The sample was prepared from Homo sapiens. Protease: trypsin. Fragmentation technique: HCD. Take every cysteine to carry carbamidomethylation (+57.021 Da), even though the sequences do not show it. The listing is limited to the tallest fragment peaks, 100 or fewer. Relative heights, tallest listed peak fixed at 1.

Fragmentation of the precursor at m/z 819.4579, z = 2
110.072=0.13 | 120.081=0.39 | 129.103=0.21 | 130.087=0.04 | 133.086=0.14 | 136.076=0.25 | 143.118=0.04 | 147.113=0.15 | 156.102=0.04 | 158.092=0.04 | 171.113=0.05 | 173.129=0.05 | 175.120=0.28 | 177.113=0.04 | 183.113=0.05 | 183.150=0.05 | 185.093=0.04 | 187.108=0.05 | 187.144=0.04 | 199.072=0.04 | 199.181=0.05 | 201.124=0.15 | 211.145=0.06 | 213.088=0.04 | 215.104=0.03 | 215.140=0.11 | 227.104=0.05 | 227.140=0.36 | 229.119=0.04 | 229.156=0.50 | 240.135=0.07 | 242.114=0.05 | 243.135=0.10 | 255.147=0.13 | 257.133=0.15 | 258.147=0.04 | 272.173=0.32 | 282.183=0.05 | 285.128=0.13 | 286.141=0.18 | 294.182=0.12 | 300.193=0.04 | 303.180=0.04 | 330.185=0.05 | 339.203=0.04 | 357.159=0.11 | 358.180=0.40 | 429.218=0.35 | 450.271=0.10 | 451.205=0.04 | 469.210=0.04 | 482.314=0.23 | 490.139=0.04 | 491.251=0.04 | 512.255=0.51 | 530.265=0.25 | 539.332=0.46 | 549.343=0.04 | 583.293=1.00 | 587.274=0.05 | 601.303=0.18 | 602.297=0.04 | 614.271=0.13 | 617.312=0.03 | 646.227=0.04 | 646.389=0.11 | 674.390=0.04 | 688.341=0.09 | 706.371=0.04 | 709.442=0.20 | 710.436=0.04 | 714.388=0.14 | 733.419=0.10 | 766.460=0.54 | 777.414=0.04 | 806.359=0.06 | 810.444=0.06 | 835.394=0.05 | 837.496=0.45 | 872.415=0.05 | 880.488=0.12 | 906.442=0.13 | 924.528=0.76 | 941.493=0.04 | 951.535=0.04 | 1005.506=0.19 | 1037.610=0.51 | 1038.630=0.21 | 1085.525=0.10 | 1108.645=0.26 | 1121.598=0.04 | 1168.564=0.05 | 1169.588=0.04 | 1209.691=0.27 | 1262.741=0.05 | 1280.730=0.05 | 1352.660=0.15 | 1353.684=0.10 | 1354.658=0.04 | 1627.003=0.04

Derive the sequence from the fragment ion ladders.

The precursor's neutral mass is 1636.901 Da, given m/z 819.4579 and charge 2+.

y ladder as read from the C-terminus, with water plus a proton (19.018) as the base:
y1 175.120: +156.102 = R
y2 272.173: +97.053 = P
y4 482.314: +210.141 = a mass that would fit L/I + P
y5 539.332: +57.018 = G
y7 709.442: +170.110 = a mass that would fit A + V, or G + L/I
y8 766.460: +57.018 = G
y9 837.496: +71.036 = A
y10 924.528: +87.032 = S
y11 1037.610: +113.082 = L/I
y12 1108.645: +71.035 = A
y13 1209.691: +101.046 = T
y14 1280.730: +71.039 = A
From the last y ion up to MH+: 357.18 = a gap, not read here

b series, N-terminal residue first, counted from a proton (1.007):
b1 156.102: +155.095 = L/I with the terminal +42.01
b2 227.140: +71.038 = A
b3 358.180: +131.040 = M
b4 429.218: +71.038 = A
b5 530.265: +101.047 = T
b6 601.303: +71.038 = A
b7 714.388: +113.085 = L/I

From these steps alone: [Acetyl]-LAMATALSAG[170.110]G[210.141]PR. L is written for L/I.

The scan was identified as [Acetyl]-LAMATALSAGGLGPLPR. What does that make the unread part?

GL accounts for the 170.110 gap (calc. 170.106).
PL accounts for the 210.141 gap (calc. 210.137).
Its calculated mass is 1636.897 Da, and the precursor gives 1636.901.

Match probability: 99%
Explained peaks: GL-CO internal (143.118), b1 (156.102), y1-NH3 (158.092), GL internal (171.113), LS-CO internal (173.129), y1 (175.120), LS-H2O internal (183.113), PL-CO internal (183.150), LS internal (201.124), PL internal (211.145), b2 (227.140), y2-NH3 (255.147), y2 (272.173), a3 (330.185), b3 (358.180), b4 (429.218), y4 (482.314), b5-H2O (512.255), b5 (530.265), y5 (539.332), b6-H2O (583.293), b6 (601.303), y7 (709.442), b7 (714.388), y8 (766.460), y9 (837.496), y10 (924.528), y11 (1037.610), y12 (1108.645), y13 (1209.691), y14 (1280.730)